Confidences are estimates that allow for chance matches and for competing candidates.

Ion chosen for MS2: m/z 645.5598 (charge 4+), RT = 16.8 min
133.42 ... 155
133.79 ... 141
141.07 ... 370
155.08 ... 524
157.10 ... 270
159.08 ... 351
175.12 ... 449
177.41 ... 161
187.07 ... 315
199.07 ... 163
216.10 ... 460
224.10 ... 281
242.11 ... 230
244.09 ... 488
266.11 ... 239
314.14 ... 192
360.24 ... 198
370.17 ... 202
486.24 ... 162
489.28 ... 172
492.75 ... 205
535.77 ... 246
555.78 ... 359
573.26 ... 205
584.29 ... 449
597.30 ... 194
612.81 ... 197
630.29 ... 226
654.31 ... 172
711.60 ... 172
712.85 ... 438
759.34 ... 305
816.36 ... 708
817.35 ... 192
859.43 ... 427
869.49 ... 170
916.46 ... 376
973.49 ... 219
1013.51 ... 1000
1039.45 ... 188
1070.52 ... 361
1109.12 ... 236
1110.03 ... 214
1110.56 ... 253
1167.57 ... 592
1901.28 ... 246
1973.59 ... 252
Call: [+57.0215]-GESGNKGEPGSVGAQGPPGPSGEEGKR
Match probability: 25%
Also possible: GESGNK[+57.0215]GEPGSVGAQGPPGPSGEEGKR (confidence 5%)
Observed mass: 2578.210 Da
Interpreted peaks (top candidate):
175.12	y1
360.24	y3
489.28	y4
859.43	y8
916.46	y9
1013.51	y10
1110.56	y11
555.78	y11(2+)
1167.57	y12
584.29	y12(2+)
244.09	b2
630.29	b6
816.36	b8
1039.45	b11-H2O
216.10	a2
155.08	int. PG
157.10	int. VG
159.08	int. GE-CO
187.07	int. GE
224.10	int. PGS-H2O
242.11	int. PGS
314.14	int. GAQG

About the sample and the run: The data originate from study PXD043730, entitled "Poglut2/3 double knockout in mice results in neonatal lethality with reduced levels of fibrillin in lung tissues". The sample analysed here came from Mus musculus. Proteolytic enzyme: trypsin. Measured on Q Exactive (HCD).